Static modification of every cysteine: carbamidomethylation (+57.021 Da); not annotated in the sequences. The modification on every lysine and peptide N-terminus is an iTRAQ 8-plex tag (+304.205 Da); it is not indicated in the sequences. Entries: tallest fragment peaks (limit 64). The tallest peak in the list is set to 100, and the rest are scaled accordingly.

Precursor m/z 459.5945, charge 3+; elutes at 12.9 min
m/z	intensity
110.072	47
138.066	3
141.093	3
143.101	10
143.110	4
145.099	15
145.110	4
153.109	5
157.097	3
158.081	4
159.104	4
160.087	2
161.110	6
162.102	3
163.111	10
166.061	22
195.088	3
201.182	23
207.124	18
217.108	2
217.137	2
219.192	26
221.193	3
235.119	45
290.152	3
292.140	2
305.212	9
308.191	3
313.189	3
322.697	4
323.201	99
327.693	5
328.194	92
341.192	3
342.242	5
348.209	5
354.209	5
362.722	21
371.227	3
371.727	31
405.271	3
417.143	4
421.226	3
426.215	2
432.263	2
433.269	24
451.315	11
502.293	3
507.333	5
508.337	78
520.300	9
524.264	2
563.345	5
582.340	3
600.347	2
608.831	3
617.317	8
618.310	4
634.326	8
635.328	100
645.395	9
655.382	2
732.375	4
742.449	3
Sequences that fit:
- QSDPHGK | 99%
Mods: only the fixed ones; Formula: C45[13C]14H97N17[15N]2O18; Precursor error: -3.8 ppm; Share of listed intensity explained: 59%; Bonds covered: 6 of 6; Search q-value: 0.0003; Order not shown by the fragments: none
Peak assignments:
451.315 y1
508.337 y2
645.395 y3
323.201 y3^2+
742.449 y4
371.727 y4^2+
433.269 b1
520.300 b2
635.328 b3
732.375 b4
502.293 b2-18
617.317 b3-18
426.215 b5-18^2+
405.271 a1
195.088 internal-HG
207.124 internal-PH-28
235.119 internal-PH
292.140 internal-PHG
110.072 immonium H
305.212 cleaved tag

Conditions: Sample organism: Penaeus vannamei. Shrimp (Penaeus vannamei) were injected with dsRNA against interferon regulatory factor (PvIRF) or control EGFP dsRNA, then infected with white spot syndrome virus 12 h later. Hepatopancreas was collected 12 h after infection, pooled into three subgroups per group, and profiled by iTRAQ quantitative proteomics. Experimental condition: material: hepatopancreas; treatment: white spot syndrome virus infection; time: 12 h post infection. The enzyme used for digestion was trypsin. Measurements were performed with Q Exactive HF as the instrument.